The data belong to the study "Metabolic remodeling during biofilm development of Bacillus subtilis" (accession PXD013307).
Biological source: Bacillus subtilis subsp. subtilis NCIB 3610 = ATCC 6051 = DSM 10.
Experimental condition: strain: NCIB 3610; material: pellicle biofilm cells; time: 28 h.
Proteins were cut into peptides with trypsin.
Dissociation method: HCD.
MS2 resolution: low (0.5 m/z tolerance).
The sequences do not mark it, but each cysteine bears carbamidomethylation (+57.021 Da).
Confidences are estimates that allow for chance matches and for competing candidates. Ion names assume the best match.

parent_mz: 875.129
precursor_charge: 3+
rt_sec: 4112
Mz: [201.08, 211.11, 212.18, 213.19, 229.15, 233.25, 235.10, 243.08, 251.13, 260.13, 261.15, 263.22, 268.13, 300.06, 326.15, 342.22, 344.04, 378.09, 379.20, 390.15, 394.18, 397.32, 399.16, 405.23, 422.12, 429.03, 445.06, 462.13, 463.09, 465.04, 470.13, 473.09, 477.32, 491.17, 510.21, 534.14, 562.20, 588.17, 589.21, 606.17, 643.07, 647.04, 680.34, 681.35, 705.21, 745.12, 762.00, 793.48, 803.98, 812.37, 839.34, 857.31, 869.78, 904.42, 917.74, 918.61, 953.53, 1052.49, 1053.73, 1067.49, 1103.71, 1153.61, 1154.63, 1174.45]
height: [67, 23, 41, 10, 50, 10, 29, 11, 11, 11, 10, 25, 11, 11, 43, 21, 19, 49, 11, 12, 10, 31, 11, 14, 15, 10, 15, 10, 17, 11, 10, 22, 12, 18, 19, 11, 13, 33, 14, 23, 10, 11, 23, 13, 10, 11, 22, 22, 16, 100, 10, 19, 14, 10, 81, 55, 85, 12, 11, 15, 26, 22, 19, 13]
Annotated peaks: [(812.37, "y(15)++"), (917.74, "y(17)++"), (201.08, "a(2)+"), (229.15, "b(2)+"), (326.15, "b(3)-H2O+"), (588.17, "b(5)-H2O+"), (397.32, "y(3)+ or y(7)++"), (680.34, "y(6)+"), (606.17, "b(5)+"), (1153.61, "y(10)+"), (793.48, "y(7)+"), (1154.63, "y(10)+ M+1"), (344.04, "b(3)+"), (510.21, "y(4)+"), (491.17, "b(4)+"), (1067.49, "y(20)++"), (589.21, "b(5)-H2O+ M+1"), (681.35, "y(6)+ M+1"), (1052.49, "y(9)+"), (260.13, "y(2)+"), (243.08, "y(2)-NH3+")]
Interpretation: EVDFDIAPNPLGMATMQLGILHLK (confidence 99%)
Modified residues: none
Calculated monoisotopic mass: 2622.3550 Da
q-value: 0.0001
From protein: SPbeta prophage-derived uncharacterized protein YokE (yokE, O32002)
Taxon: Bacillus subtilis
Order taken from the database: E1-V2, I6-A7, P8-N9, P10-A14, M16-Q17, G19-I20, L21-H22, L23-K24